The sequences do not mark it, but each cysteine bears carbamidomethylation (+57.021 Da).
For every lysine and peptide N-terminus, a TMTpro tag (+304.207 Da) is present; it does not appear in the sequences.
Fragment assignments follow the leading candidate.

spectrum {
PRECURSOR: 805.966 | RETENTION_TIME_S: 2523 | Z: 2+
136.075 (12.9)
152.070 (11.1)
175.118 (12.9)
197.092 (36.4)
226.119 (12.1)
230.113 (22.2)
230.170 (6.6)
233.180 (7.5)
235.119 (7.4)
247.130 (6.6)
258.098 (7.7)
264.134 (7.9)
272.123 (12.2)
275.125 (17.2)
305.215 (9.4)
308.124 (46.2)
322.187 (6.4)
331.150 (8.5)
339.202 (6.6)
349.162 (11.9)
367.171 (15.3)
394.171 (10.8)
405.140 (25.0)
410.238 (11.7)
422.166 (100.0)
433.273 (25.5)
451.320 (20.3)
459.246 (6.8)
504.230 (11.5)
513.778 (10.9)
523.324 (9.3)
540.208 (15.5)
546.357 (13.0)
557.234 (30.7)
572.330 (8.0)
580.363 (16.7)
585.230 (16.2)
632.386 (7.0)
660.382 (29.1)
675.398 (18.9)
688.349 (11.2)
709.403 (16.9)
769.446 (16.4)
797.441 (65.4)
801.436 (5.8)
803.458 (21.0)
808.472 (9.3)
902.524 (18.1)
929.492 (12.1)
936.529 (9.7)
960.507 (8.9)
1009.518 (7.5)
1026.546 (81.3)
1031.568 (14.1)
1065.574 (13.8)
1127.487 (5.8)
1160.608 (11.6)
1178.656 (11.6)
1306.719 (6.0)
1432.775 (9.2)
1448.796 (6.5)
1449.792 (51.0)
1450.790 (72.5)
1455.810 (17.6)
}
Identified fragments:
y1 +K 451.320
y2 +E 580.363
y3 +E 709.403
y4 +V 808.472
y5 +Q 936.529
y6 +E 1065.574
y7 +L 1178.656
b1 +Q 433.273
b2 +L 546.357
b3 +E 675.398
b4 +Q 803.458
b5 +V 902.524
b6 +E 1031.568
b7 +E 1160.608
tag ion 305.215
Sequence: QLEQVEEK [secure]
Modifications: only the fixed ones; Elemental formula: C58[13C]14H121N13[15N]4O23; Theoretical neutral mass: 1609.9172 Da; Matched intensity: 20%; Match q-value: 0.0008; Source protein: [F-actin]-monooxygenase MICAL3 (Mical3, Q8CJ19); Location: 1848-1855; Protein's organism: Mus musculus; Measured neutral mass: 1609.917 Da

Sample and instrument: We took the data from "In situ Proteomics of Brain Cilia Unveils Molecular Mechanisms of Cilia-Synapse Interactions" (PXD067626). Taxon: Mus musculus. Experimental condition: extract: streptavidin-enriched biotinylated proteins; fraction: fraction 2. Proteolysis: trypsin. Fragmentation by HCD.